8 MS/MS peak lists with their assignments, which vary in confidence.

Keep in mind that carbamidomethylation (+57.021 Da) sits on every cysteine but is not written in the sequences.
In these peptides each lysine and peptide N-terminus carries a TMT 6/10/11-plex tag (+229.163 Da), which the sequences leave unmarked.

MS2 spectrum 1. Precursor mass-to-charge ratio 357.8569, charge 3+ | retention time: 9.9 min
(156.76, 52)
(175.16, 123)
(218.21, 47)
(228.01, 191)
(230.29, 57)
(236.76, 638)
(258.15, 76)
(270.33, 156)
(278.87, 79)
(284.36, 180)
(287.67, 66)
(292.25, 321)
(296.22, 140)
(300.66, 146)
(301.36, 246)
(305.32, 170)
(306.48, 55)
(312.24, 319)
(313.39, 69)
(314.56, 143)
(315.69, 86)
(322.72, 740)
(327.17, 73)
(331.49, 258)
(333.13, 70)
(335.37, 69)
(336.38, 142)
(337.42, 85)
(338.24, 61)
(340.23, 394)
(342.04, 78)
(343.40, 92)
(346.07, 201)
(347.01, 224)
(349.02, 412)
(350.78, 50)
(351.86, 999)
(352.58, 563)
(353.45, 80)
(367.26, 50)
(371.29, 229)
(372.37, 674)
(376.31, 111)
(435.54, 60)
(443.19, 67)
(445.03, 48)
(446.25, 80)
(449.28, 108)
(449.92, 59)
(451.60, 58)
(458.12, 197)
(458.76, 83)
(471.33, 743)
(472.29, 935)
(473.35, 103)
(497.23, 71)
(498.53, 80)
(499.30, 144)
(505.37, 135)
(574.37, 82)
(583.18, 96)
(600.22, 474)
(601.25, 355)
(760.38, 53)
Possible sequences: {"AAVECHR": "99%"}
Formula: C41[13C]4H75N14[15N]O13S
Marked peaks:
(156.76, 52) = y2(2+)
(175.16, 123) = y1
(218.21, 47) = ?
(228.01, 191) = ?
(230.29, 57) = ?
(236.76, 638) = ?
(258.15, 76) = ?
(270.33, 156) = ?
(278.87, 79) = ?
(284.36, 180) = ?
(287.67, 66) = ?
(292.25, 321) = ?
(296.22, 140) = ?
(300.66, 146) = b4(2+)
(301.36, 246) = b1 or y4(2+)
(305.32, 170) = ?
(306.48, 55) = ?
(312.24, 319) = y2
(313.39, 69) = ?
(314.56, 143) = ?
(315.69, 86) = ?
(322.72, 740) = ?
(327.17, 73) = ?
(331.49, 258) = ?
(333.13, 70) = ?
(335.37, 69) = ?
(336.38, 142) = ?
(337.42, 85) = ?
(338.24, 61) = ?
(340.23, 394) = ?
(342.04, 78) = ?
(343.40, 92) = ?
(346.07, 201) = ?
(347.01, 224) = ?
(349.02, 412) = ?
(350.78, 50) = y5(2+)
(351.86, 999) = prec-H2O(3+)
(352.58, 563) = ?
(353.45, 80) = ?
(367.26, 50) = ?
(371.29, 229) = ?
(372.37, 674) = b2
(376.31, 111) = ?
(435.54, 60) = ?
(443.19, 67) = ?
(445.03, 48) = ?
(446.25, 80) = ?
(449.28, 108) = b6(2+)
(449.92, 59) = ?
(451.60, 58) = ?
(458.12, 197) = ?
(458.76, 83) = ?
(471.33, 743) = b3
(472.29, 935) = y3
(473.35, 103) = y3+i
(497.23, 71) = ?
(498.53, 80) = ?
(499.30, 144) = ?
(505.37, 135) = ?
(574.37, 82) = ?
(583.18, 96) = ?
(600.22, 474) = b4
(601.25, 355) = ?
(760.38, 53) = b5

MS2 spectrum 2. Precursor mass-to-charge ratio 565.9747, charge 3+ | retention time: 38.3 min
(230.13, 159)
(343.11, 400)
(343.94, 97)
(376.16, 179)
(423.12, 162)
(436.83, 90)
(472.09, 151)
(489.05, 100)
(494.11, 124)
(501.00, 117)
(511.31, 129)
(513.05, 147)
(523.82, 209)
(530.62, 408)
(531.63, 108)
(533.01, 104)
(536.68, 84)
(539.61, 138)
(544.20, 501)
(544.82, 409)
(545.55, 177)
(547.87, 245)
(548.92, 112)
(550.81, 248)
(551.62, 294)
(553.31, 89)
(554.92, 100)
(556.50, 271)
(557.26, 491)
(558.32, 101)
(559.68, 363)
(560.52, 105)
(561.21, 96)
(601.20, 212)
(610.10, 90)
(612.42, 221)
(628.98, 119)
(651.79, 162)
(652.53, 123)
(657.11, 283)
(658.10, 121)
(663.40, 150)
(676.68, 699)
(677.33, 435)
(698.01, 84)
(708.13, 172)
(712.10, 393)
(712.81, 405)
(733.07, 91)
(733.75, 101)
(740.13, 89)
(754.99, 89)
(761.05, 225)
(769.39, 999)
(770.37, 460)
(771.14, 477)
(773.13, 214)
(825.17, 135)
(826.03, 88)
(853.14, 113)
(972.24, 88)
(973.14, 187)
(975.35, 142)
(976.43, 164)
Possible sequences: {"YTYPALREEAPR isolated at M+1": "99%"}
Formula: C74[13C]4H120N19[15N]O22
Marked peaks:
(230.13, 159) = ?
(343.11, 400) = y3
(343.94, 97) = ?
(376.16, 179) = ?
(423.12, 162) = ?
(436.83, 90) = ?
(472.09, 151) = y4
(489.05, 100) = ?
(494.11, 124) = b2
(501.00, 117) = ?
(511.31, 129) = ?
(513.05, 147) = ?
(523.82, 209) = ?
(530.62, 408) = ?
(531.63, 108) = ?
(533.01, 104) = ?
(536.68, 84) = ?
(539.61, 138) = ?
(544.20, 501) = ?
(544.82, 409) = ?
(545.55, 177) = ?
(547.87, 245) = b7(2+)
(548.92, 112) = ?
(550.81, 248) = ?
(551.62, 294) = ?
(553.31, 89) = ?
(554.92, 100) = ?
(556.50, 271) = ?
(557.26, 491) = ?
(558.32, 101) = ?
(559.68, 363) = prec-H2O(3+)
(560.52, 105) = ?
(561.21, 96) = ?
(601.20, 212) = y5 or y10(2+)
(610.10, 90) = ?
(612.42, 221) = b8(2+)
(628.98, 119) = ?
(651.79, 162) = y11(2+)
(652.53, 123) = ?
(657.11, 283) = ?
(658.10, 121) = ?
(663.40, 150) = ?
(676.68, 699) = b9(2+)
(677.33, 435) = ?
(698.01, 84) = ?
(708.13, 172) = ?
(712.10, 393) = ?
(712.81, 405) = b10(2+)
(733.07, 91) = ?
(733.75, 101) = ?
(740.13, 89) = ?
(754.99, 89) = ?
(761.05, 225) = b11(2+)
(769.39, 999) = ?
(770.37, 460) = ?
(771.14, 477) = ?
(773.13, 214) = ?
(825.17, 135) = ?
(826.03, 88) = ?
(853.14, 113) = ?
(972.24, 88) = ?
(973.14, 187) = ?
(975.35, 142) = ?
(976.43, 164) = ?

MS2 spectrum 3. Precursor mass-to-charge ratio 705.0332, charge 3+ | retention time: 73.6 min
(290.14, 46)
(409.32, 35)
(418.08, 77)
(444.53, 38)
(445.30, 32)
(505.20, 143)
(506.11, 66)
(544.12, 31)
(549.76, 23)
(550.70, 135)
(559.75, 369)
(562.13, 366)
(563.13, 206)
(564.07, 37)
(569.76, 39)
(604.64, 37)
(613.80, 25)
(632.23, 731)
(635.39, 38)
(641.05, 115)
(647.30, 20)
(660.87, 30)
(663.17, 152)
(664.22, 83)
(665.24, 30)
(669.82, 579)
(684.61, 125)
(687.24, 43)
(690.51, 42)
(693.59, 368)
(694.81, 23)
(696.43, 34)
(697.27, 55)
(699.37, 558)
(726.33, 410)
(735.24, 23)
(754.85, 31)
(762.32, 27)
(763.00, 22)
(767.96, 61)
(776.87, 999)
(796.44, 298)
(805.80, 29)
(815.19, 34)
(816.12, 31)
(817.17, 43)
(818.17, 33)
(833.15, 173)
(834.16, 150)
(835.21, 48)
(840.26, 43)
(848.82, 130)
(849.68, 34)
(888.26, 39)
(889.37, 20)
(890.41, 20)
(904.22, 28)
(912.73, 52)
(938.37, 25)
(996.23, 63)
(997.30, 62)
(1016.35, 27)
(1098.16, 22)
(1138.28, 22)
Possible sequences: {"AAANLFAQTYGLTGSQDR": "99%"}
Formula: C89[13C]4H146N25[15N]O30
Marked peaks:
(290.14, 46) = y2
(409.32, 35) = ?
(418.08, 77) = y3
(444.53, 38) = ?
(445.30, 32) = ?
(505.20, 143) = y4
(506.11, 66) = ?
(544.12, 31) = y5-H2O
(549.76, 23) = ?
(550.70, 135) = b9-H2O(2+) or b9-NH3(2+)
(559.75, 369) = b9(2+)
(562.13, 366) = y5
(563.13, 206) = ?
(564.07, 37) = ?
(569.76, 39) = ?
(604.64, 37) = ?
(613.80, 25) = ?
(632.23, 731) = ?
(635.39, 38) = ?
(641.05, 115) = b10(2+)
(647.30, 20) = ?
(660.87, 30) = ?
(663.17, 152) = y6
(664.22, 83) = y6+i
(665.24, 30) = ?
(669.82, 579) = b11(2+)
(684.61, 125) = ?
(687.24, 43) = ?
(690.51, 42) = ?
(693.59, 368) = ?
(694.81, 23) = ?
(696.43, 34) = ?
(697.27, 55) = ?
(699.37, 558) = prec-H2O(3+)
(726.33, 410) = b12(2+)
(735.24, 23) = ?
(754.85, 31) = ?
(762.32, 27) = ?
(763.00, 22) = ?
(767.96, 61) = ?
(776.87, 999) = b13(2+)
(796.44, 298) = ?
(805.80, 29) = ?
(815.19, 34) = ?
(816.12, 31) = ?
(817.17, 43) = ?
(818.17, 33) = ?
(833.15, 173) = y8
(834.16, 150) = ?
(835.21, 48) = ?
(840.26, 43) = ?
(848.82, 130) = b15(2+)
(849.68, 34) = ?
(888.26, 39) = b7
(889.37, 20) = b7+i
(890.41, 20) = ?
(904.22, 28) = ?
(912.73, 52) = ?
(938.37, 25) = ?
(996.23, 63) = y9
(997.30, 62) = ?
(1016.35, 27) = b8
(1098.16, 22) = ?
(1138.28, 22) = ?

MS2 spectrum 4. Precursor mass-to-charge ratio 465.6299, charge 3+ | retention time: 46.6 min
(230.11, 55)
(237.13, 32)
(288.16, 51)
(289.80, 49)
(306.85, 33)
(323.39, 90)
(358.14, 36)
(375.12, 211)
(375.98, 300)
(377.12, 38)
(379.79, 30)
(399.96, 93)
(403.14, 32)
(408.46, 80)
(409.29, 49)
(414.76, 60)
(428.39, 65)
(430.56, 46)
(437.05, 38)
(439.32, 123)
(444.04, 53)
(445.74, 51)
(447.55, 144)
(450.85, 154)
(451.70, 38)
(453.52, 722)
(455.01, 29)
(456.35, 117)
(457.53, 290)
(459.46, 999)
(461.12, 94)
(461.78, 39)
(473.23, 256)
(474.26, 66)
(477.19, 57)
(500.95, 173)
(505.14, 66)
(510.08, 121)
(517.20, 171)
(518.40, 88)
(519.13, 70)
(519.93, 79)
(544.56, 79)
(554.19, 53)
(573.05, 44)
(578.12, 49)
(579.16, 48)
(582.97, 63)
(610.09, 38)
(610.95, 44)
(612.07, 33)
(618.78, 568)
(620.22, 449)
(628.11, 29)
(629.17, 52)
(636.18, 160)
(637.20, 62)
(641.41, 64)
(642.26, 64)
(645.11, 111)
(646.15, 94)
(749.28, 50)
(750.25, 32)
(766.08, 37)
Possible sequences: {"QDYLRIK isolated at M+1": "65%"}
Marked peaks:
(230.11, 55) = ?
(237.13, 32) = ?
(288.16, 51) = ?
(289.80, 49) = ?
(306.85, 33) = ?
(323.39, 90) = y3(2+)
(358.14, 36) = ?
(375.12, 211) = b4(2+)
(375.98, 300) = y1
(377.12, 38) = y1+i
(379.79, 30) = ?
(399.96, 93) = ?
(403.14, 32) = ?
(408.46, 80) = ?
(409.29, 49) = ?
(414.76, 60) = ?
(428.39, 65) = ?
(430.56, 46) = ?
(437.05, 38) = ?
(439.32, 123) = ?
(444.04, 53) = ?
(445.74, 51) = ?
(447.55, 144) = ?
(450.85, 154) = ?
(451.70, 38) = ?
(453.52, 722) = b5(2+)
(455.01, 29) = ?
(456.35, 117) = ?
(457.53, 290) = ?
(459.46, 999) = prec-H2O(3+)
(461.12, 94) = y5(2+)
(461.78, 39) = ?
(473.23, 256) = b2
(474.26, 66) = b2+i
(477.19, 57) = ?
(500.95, 173) = ?
(505.14, 66) = ?
(510.08, 121) = ?
(517.20, 171) = ?
(518.40, 88) = ?
(519.13, 70) = ?
(519.93, 79) = ?
(544.56, 79) = ?
(554.19, 53) = ?
(573.05, 44) = ?
(578.12, 49) = ?
(579.16, 48) = ?
(582.97, 63) = ?
(610.09, 38) = ?
(610.95, 44) = ?
(612.07, 33) = ?
(618.78, 568) = ?
(620.22, 449) = ?
(628.11, 29) = ?
(629.17, 52) = ?
(636.18, 160) = b3
(637.20, 62) = b3+i
(641.41, 64) = ?
(642.26, 64) = ?
(645.11, 111) = y3
(646.15, 94) = ?
(749.28, 50) = b4
(750.25, 32) = ?
(766.08, 37) = ?

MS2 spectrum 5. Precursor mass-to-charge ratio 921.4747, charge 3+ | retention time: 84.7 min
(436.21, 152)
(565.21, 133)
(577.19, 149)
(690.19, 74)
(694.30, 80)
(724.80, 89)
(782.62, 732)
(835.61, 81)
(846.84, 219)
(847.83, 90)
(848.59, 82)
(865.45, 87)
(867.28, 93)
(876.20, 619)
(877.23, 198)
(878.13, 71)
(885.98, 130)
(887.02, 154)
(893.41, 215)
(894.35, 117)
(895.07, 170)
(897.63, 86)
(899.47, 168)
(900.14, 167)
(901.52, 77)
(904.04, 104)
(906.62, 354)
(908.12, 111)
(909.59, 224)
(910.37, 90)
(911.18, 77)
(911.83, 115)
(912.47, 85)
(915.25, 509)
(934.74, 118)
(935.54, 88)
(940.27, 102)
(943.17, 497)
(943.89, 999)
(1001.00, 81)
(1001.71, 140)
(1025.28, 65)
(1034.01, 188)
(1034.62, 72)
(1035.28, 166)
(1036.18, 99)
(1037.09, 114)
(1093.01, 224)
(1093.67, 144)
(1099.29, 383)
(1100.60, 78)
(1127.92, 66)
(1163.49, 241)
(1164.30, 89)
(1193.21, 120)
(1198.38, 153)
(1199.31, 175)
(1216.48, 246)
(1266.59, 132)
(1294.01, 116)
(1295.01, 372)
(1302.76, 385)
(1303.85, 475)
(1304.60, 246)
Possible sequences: {"TFVLADTNKDEEFVEEFNR isolated at M+1": "99%"}
Formula: C118[13C]8H191N27[15N]2O40
Marked peaks:
(436.21, 152) = y3
(565.21, 133) = y4
(577.19, 149) = b3
(690.19, 74) = b4
(694.30, 80) = y5
(724.80, 89) = b9(2+)
(782.62, 732) = b10(2+)
(835.61, 81) = ?
(846.84, 219) = b11(2+)
(847.83, 90) = ?
(848.59, 82) = ?
(865.45, 87) = ?
(867.28, 93) = ?
(876.20, 619) = ?
(877.23, 198) = ?
(878.13, 71) = ?
(885.98, 130) = ?
(887.02, 154) = ?
(893.41, 215) = y12(2+)
(894.35, 117) = ?
(895.07, 170) = ?
(897.63, 86) = ?
(899.47, 168) = ?
(900.14, 167) = ?
(901.52, 77) = ?
(904.04, 104) = ?
(906.62, 354) = ?
(908.12, 111) = ?
(909.59, 224) = ?
(910.37, 90) = ?
(911.18, 77) = ?
(911.83, 115) = b12(2+)
(912.47, 85) = ?
(915.25, 509) = prec-H2O(3+)
(934.74, 118) = ?
(935.54, 88) = ?
(940.27, 102) = y7
(943.17, 497) = ?
(943.89, 999) = y13(2+)
(1001.00, 81) = y14(2+)
(1001.71, 140) = ?
(1025.28, 65) = ?
(1034.01, 188) = ?
(1034.62, 72) = b14(2+)
(1035.28, 166) = ?
(1036.18, 99) = ?
(1037.09, 114) = ?
(1093.01, 224) = y16(2+)
(1093.67, 144) = ?
(1099.29, 383) = b15(2+)
(1100.60, 78) = ?
(1127.92, 66) = ?
(1163.49, 241) = b16(2+)
(1164.30, 89) = ?
(1193.21, 120) = ?
(1198.38, 153) = y9
(1199.31, 175) = ?
(1216.48, 246) = y18(2+)
(1266.59, 132) = ?
(1294.01, 116) = b18(2+)
(1295.01, 372) = ?
(1302.76, 385) = ?
(1303.85, 475) = ?
(1304.60, 246) = ?

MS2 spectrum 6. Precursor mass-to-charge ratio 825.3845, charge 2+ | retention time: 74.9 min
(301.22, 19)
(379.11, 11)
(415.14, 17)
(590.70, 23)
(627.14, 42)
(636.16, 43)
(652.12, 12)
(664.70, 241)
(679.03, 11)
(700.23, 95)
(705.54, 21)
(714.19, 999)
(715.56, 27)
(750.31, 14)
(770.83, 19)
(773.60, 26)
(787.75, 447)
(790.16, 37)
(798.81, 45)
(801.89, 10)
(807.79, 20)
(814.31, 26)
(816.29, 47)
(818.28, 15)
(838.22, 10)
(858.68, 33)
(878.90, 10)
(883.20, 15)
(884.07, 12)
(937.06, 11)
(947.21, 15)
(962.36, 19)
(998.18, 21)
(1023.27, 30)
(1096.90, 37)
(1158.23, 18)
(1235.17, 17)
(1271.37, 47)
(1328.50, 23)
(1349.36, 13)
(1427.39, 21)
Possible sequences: {"ANPDPNCCLGVFG": "90%"}
Formula: C67[13C]4H109N18[15N]O22S2
Marked peaks:
(301.22, 19) = ?
(379.11, 11) = ?
(415.14, 17) = ?
(590.70, 23) = ?
(627.14, 42) = b4
(636.16, 43) = ?
(652.12, 12) = ?
(664.70, 241) = b10(2+)
(679.03, 11) = ?
(700.23, 95) = ?
(705.54, 21) = ?
(714.19, 999) = ?
(715.56, 27) = ?
(750.31, 14) = ?
(770.83, 19) = ?
(773.60, 26) = ?
(787.75, 447) = ?
(790.16, 37) = ?
(798.81, 45) = ?
(801.89, 10) = ?
(807.79, 20) = ?
(814.31, 26) = ?
(816.29, 47) = prec-H2O(2+)
(818.28, 15) = ?
(838.22, 10) = b6
(858.68, 33) = ?
(878.90, 10) = ?
(883.20, 15) = ?
(884.07, 12) = ?
(937.06, 11) = ?
(947.21, 15) = ?
(962.36, 19) = ?
(998.18, 21) = b7
(1023.27, 30) = y9
(1096.90, 37) = ?
(1158.23, 18) = ?
(1235.17, 17) = ?
(1271.37, 47) = b9
(1328.50, 23) = b10
(1349.36, 13) = ?
(1427.39, 21) = b11

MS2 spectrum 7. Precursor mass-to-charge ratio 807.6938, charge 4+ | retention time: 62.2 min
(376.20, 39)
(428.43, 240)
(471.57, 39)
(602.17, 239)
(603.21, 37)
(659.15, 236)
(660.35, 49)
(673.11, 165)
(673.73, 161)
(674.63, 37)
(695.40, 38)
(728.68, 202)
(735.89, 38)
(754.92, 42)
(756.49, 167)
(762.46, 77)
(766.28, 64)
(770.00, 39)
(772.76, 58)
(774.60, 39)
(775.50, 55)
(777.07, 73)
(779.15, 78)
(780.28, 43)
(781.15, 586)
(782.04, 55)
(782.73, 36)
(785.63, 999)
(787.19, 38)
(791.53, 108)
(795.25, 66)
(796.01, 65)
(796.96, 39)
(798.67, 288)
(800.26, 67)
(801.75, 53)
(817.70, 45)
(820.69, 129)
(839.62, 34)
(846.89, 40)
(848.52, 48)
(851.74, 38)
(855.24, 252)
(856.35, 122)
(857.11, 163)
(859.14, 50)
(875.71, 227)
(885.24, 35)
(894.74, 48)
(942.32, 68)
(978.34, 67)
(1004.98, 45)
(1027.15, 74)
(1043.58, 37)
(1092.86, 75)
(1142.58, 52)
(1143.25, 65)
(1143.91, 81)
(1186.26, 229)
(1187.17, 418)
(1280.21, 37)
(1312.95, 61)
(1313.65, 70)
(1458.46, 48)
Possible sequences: {"GEAMATVVKPEESPAEVTSPVGPEK isolated at M+1": "99%"}
Formula: C133[13C]12H239N30[15N]3O46S
Marked peaks:
(376.20, 39) = y1
(428.43, 240) = y6(2+)
(471.57, 39) = ?
(602.17, 239) = y3
(603.21, 37) = y3+i
(659.15, 236) = y4
(660.35, 49) = y4+i
(673.11, 165) = b9(2+)
(673.73, 161) = ?
(674.63, 37) = ?
(695.40, 38) = ?
(728.68, 202) = ?
(735.89, 38) = ?
(754.92, 42) = ?
(756.49, 167) = ?
(762.46, 77) = ?
(766.28, 64) = ?
(770.00, 39) = ?
(772.76, 58) = ?
(774.60, 39) = ?
(775.50, 55) = ?
(777.07, 73) = ?
(779.15, 78) = ?
(780.28, 43) = ?
(781.15, 586) = ?
(782.04, 55) = ?
(782.73, 36) = ?
(785.63, 999) = ?
(787.19, 38) = ?
(791.53, 108) = ?
(795.25, 66) = ?
(796.01, 65) = ?
(796.96, 39) = ?
(798.67, 288) = ?
(800.26, 67) = ?
(801.75, 53) = ?
(817.70, 45) = ?
(820.69, 129) = ?
(839.62, 34) = ?
(846.89, 40) = ?
(848.52, 48) = ?
(851.74, 38) = ?
(855.24, 252) = y6
(856.35, 122) = y6+i
(857.11, 163) = ?
(859.14, 50) = ?
(875.71, 227) = ?
(885.24, 35) = ?
(894.74, 48) = ?
(942.32, 68) = y7
(978.34, 67) = b15(2+)
(1004.98, 45) = ?
(1027.15, 74) = ?
(1043.58, 37) = ?
(1092.86, 75) = ?
(1142.58, 52) = y9
(1143.25, 65) = ?
(1143.91, 81) = ?
(1186.26, 229) = b19(2+)
(1187.17, 418) = ?
(1280.21, 37) = ?
(1312.95, 61) = b22(2+)
(1313.65, 70) = ?
(1458.46, 48) = ?

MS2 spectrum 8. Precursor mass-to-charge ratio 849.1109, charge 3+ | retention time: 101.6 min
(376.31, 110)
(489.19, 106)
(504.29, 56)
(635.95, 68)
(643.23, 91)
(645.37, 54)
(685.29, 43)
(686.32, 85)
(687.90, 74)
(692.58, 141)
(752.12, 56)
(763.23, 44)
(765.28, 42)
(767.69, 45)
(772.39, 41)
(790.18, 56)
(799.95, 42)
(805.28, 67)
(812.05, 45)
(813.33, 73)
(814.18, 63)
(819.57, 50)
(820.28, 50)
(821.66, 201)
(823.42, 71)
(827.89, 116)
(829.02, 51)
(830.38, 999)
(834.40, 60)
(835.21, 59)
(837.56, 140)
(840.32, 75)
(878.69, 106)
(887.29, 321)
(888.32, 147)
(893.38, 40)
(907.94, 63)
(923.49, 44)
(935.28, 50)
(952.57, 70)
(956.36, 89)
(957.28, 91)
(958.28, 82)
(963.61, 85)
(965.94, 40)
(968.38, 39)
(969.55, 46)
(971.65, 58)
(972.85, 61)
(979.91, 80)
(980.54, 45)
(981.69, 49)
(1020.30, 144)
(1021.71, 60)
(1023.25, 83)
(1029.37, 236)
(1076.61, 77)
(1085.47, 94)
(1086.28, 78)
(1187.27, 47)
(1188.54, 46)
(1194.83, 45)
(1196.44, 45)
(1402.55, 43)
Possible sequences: {"AAESLADPTEYENLFPGLK plus a sodium ion in place of a proton (+21.982 Da), site not determined": "90%"}
Marked peaks:
(376.31, 110) = y1
(489.19, 106) = y2
(504.29, 56) = ?
(635.95, 68) = ?
(643.23, 91) = y4
(645.37, 54) = ?
(685.29, 43) = ?
(686.32, 85) = ?
(687.90, 74) = ?
(692.58, 141) = ?
(752.12, 56) = ?
(763.23, 44) = ?
(765.28, 42) = ?
(767.69, 45) = ?
(772.39, 41) = ?
(790.18, 56) = ?
(799.95, 42) = ?
(805.28, 67) = ?
(812.05, 45) = ?
(813.33, 73) = ?
(814.18, 63) = ?
(819.57, 50) = ?
(820.28, 50) = ?
(821.66, 201) = b13(2+)
(823.42, 71) = ?
(827.89, 116) = ?
(829.02, 51) = ?
(830.38, 999) = y12(2+)
(834.40, 60) = ?
(835.21, 59) = ?
(837.56, 140) = ?
(840.32, 75) = ?
(878.69, 106) = ?
(887.29, 321) = b7 or y13(2+)
(888.32, 147) = ?
(893.38, 40) = ?
(907.94, 63) = ?
(923.49, 44) = ?
(935.28, 50) = ?
(952.57, 70) = ?
(956.36, 89) = a8
(957.28, 91) = ?
(958.28, 82) = ?
(963.61, 85) = ?
(965.94, 40) = ?
(968.38, 39) = ?
(969.55, 46) = ?
(971.65, 58) = ?
(972.85, 61) = ?
(979.91, 80) = ?
(980.54, 45) = ?
(981.69, 49) = ?
(1020.30, 144) = b17-H2O(2+) or b17-NH3(2+)
(1021.71, 60) = ?
(1023.25, 83) = y16(2+)
(1029.37, 236) = b17(2+)
(1076.61, 77) = ?
(1085.47, 94) = b9
(1086.28, 78) = b9+i
(1187.27, 47) = ?
(1188.54, 46) = ?
(1194.83, 45) = ?
(1196.44, 45) = b10-H2O
(1402.55, 43) = ?

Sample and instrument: This one is from Mus musculus. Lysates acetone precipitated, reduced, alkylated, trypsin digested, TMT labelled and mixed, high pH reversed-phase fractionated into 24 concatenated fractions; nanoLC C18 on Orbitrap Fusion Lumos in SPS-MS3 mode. Proteolysis was carried out with trypsin. Fragment ions were generated by CID. The fragment scans are low resolution (about ±0.5 m/z).